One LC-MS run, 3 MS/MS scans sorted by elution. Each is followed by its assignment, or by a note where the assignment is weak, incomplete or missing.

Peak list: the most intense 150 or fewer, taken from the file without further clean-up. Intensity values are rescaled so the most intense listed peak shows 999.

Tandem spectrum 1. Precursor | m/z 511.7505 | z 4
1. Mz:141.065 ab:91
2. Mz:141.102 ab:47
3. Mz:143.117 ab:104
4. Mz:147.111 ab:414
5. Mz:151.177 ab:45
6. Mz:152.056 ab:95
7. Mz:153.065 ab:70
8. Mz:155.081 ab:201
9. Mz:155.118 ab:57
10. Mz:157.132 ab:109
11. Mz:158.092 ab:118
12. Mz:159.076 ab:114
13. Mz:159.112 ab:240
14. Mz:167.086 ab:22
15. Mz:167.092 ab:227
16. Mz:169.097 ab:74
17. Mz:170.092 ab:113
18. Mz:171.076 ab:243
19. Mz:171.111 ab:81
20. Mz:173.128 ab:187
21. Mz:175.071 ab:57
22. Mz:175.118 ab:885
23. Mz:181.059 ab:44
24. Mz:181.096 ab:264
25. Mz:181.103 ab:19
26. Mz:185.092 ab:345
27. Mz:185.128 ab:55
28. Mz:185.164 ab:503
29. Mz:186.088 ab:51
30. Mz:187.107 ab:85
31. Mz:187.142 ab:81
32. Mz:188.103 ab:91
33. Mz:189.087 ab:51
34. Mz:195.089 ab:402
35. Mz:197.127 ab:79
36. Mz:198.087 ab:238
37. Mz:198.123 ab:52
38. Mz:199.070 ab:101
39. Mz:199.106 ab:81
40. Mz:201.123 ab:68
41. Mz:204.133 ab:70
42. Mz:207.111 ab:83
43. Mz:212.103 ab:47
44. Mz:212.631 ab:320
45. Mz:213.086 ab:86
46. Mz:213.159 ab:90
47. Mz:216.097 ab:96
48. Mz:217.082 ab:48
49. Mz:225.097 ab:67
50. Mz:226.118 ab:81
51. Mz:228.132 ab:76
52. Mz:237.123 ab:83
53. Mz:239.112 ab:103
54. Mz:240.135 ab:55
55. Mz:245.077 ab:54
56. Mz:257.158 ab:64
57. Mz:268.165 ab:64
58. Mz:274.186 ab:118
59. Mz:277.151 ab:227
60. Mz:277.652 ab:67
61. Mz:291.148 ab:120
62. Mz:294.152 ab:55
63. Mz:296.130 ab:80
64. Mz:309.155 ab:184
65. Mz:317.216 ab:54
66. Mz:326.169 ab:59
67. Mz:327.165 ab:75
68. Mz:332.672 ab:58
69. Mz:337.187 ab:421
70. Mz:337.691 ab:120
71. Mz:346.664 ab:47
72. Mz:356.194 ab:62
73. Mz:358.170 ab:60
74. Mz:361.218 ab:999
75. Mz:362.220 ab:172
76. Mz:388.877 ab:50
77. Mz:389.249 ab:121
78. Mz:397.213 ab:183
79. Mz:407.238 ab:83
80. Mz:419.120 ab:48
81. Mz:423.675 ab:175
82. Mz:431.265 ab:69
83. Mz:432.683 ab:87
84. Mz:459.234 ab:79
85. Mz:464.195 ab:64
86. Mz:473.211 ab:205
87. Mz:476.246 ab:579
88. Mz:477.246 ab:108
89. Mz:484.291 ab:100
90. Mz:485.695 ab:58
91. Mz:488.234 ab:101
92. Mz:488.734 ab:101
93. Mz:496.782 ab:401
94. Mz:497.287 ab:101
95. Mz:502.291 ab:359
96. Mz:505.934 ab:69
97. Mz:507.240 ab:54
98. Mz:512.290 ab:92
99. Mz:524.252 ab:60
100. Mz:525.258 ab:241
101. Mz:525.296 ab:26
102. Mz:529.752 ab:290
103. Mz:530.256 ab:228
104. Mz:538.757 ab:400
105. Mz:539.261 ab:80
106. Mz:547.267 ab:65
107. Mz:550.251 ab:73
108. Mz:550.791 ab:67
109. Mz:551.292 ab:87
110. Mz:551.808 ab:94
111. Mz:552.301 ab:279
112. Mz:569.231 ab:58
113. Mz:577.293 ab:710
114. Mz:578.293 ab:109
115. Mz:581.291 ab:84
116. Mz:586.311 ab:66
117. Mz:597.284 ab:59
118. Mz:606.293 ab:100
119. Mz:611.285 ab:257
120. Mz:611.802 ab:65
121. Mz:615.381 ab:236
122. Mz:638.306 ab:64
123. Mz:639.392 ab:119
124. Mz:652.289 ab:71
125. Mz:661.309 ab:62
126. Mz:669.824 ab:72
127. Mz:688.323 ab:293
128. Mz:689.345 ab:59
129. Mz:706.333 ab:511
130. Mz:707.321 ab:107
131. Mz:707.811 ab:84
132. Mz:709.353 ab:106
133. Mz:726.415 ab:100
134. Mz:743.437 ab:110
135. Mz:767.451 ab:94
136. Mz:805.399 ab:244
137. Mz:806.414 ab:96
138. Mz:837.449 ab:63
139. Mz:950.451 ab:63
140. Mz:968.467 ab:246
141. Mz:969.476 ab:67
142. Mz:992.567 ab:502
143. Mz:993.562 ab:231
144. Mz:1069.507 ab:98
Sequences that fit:
1. LVGHTSQN(deam)HTYVETDSVR, 0.60
2. LVGHTSQ(deam)NHTYVETDSVR, 0.30
Localization is not certain.
Neutral mass: 2042.973 Da
Fragment assignments for the leading candidate: 158.092 y1-NH3 | 175.118 y1 | 185.164 a2 | 213.159 b2 | 257.158 y2-NH3 | 274.186 y2 | 361.218 y3 | 362.220 y3 iso1 | 407.238 b4 | 476.246 y4 | 477.246 y4 iso1 | 488.234 b9(2+) | 488.734 b9(2+) iso1 | 507.240 p-H2O(4+) | 529.752 b10-H2O(2+) | 530.256 b10-H2O(2+) iso1 | 538.757 b10(2+) | 539.261 b10(2+) iso1 | 577.293 y5 | 578.293 y5 iso1 | 652.289 y11-H2O(2+) | 661.309 y11(2+) | 669.824 b12(2+) | 688.323 y6-H2O | 706.333 y6 | 805.399 y7 | 950.451 y8-H2O | 968.467 y8 | 969.476 y8 iso1 | 1069.507 y9

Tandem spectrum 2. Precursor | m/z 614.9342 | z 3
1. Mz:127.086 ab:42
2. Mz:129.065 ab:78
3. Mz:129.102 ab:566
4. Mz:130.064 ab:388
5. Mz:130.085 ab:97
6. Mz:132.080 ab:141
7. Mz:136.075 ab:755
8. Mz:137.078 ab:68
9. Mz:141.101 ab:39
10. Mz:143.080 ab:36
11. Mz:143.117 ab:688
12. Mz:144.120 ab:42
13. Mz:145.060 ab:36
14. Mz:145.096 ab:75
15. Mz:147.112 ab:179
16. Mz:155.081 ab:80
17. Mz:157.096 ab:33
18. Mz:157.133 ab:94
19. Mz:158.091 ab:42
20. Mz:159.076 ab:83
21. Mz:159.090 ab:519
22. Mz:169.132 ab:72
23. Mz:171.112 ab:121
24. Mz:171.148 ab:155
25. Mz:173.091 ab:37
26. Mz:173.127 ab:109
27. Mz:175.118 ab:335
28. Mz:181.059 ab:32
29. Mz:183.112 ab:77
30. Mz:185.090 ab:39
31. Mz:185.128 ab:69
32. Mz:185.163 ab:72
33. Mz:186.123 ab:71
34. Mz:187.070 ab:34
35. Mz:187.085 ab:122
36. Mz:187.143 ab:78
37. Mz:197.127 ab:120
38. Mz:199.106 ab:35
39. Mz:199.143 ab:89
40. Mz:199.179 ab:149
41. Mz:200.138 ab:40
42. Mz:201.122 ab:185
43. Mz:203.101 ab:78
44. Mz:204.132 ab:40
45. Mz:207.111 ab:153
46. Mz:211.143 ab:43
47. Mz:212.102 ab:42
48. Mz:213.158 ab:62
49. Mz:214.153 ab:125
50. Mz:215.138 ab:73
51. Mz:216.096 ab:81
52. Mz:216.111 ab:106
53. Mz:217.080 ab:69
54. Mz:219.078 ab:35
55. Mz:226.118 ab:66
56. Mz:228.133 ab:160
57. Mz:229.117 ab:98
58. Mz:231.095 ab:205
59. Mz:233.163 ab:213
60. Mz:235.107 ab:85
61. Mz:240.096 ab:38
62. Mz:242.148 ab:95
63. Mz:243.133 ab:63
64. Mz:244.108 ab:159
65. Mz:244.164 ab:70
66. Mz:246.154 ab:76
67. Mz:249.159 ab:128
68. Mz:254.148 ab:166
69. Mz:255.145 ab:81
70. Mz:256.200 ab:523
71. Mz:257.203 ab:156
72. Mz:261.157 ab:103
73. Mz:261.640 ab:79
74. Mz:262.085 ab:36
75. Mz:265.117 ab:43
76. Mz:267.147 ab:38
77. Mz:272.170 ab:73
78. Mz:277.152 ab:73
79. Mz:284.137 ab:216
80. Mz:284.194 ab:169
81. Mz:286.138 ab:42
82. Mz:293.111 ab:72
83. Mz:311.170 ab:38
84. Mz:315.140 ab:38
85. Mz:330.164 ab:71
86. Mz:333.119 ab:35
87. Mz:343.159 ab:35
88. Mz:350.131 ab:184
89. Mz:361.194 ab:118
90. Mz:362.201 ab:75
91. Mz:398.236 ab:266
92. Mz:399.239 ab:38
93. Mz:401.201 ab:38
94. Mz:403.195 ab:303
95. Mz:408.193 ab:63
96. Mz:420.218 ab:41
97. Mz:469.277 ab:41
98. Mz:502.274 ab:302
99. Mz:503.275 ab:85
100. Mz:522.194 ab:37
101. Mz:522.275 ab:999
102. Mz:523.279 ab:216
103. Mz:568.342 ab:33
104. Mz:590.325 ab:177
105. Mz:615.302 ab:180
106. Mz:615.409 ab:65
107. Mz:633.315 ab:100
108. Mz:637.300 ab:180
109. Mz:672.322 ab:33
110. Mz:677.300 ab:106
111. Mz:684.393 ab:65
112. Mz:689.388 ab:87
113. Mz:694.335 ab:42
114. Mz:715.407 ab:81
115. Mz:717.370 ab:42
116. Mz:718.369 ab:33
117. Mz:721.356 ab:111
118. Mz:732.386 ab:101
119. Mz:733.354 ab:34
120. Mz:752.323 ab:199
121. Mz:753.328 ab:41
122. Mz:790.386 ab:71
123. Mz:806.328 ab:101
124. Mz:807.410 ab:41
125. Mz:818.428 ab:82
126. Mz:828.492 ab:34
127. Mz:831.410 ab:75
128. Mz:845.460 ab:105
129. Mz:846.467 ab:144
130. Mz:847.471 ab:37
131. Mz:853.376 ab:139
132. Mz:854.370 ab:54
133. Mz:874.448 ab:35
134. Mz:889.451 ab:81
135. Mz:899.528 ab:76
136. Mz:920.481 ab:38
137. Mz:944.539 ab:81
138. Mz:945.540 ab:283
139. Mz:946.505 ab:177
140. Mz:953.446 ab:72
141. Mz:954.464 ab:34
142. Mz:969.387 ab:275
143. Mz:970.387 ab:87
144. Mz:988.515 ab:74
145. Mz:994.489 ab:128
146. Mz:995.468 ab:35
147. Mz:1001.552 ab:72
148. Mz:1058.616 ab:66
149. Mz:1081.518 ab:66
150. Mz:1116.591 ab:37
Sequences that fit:
1. GWAM(ox)NVEWTDDPH(ox)PR, 0.55
2. GWAM(ox)NVEWTDDP(ox)HPR, 0.10
3. GWAMNVEW(ox)TDDPH(ox)PR, 0.10
Localization is not certain.
Neutral mass: 1841.781 Da
Fragment assignments for the leading candidate: 158.091 y1-NH3 | 159.090 imm(W) | 175.118 y1 | 216.111 a2 | 244.108 b2 | 255.145 y2-NH3 | 261.640 y4(2+) | 272.170 y2 | 315.140 b3 | 408.193 y3-NH3 | 522.275 y4 | 523.279 y4 iso1 | 637.300 y5 | 752.323 y6 | 753.328 y6 iso1 | 853.376 y7

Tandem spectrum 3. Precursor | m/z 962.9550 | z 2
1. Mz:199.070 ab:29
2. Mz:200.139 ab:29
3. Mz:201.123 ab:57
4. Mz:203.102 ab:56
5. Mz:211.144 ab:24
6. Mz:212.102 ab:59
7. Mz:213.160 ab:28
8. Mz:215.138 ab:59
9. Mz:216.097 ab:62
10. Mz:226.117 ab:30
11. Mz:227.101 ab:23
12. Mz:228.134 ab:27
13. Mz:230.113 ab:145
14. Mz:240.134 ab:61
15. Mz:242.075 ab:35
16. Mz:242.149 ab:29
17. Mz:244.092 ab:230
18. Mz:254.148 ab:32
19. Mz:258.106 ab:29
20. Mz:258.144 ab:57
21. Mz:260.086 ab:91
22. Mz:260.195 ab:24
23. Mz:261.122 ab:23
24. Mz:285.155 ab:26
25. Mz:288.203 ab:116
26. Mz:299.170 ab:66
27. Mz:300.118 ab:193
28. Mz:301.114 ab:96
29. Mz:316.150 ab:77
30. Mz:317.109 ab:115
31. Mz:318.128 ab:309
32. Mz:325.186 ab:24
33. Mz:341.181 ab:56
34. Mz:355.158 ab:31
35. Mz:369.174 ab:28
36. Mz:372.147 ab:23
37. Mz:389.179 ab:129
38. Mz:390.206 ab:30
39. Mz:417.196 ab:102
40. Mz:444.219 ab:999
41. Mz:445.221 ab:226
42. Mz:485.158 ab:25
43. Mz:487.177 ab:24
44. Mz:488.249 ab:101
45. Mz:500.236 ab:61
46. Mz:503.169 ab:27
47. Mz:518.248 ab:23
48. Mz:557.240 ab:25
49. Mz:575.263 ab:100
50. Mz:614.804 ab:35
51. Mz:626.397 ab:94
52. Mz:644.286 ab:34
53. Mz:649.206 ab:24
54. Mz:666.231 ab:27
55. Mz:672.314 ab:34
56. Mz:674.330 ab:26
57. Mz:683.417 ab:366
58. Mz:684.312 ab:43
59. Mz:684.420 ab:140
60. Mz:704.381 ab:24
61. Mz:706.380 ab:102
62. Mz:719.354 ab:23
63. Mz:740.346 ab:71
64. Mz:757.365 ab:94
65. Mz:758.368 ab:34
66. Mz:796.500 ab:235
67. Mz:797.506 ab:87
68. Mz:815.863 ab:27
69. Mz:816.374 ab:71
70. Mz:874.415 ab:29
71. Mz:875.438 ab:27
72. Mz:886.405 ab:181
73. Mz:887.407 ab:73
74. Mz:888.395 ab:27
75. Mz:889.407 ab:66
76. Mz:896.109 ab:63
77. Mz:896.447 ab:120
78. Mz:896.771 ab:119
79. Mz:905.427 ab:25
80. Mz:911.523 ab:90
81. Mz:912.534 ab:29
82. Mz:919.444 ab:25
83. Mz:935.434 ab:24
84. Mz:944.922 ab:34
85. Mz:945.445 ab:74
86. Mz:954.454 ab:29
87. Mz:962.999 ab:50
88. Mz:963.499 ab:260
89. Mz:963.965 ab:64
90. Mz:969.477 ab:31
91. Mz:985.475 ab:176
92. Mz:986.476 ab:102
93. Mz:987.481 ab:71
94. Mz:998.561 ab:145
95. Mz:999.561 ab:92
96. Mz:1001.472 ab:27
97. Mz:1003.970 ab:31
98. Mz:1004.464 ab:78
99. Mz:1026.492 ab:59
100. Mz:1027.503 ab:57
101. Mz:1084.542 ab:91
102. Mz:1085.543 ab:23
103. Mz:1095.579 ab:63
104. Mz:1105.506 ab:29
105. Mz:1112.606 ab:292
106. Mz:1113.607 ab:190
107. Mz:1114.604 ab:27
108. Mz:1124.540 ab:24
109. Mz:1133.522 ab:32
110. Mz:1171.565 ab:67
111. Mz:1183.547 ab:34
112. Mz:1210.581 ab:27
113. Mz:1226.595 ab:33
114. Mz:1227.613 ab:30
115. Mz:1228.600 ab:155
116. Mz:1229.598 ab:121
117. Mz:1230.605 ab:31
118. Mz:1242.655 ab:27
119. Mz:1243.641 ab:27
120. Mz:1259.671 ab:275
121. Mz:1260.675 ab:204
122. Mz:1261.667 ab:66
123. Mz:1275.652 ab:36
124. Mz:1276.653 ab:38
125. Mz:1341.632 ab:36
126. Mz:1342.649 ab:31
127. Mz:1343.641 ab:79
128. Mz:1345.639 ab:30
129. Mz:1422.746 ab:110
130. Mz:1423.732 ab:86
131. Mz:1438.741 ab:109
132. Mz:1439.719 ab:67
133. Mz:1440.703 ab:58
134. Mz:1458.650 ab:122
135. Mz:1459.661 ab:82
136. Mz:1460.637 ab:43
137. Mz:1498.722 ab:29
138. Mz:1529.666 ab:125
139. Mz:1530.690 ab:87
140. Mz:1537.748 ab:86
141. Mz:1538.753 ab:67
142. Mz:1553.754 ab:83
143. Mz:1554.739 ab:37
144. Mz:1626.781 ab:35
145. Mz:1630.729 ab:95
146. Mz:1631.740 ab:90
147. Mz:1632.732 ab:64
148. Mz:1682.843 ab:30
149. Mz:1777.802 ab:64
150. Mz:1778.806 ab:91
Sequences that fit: unknown
Neutral mass: 1923.895 Da

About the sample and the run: The material is from Phaeodactylum tricornutum. Sample details: material: cells. Protein digestion was performed with trypsin. Instrument used: Q Exactive Plus.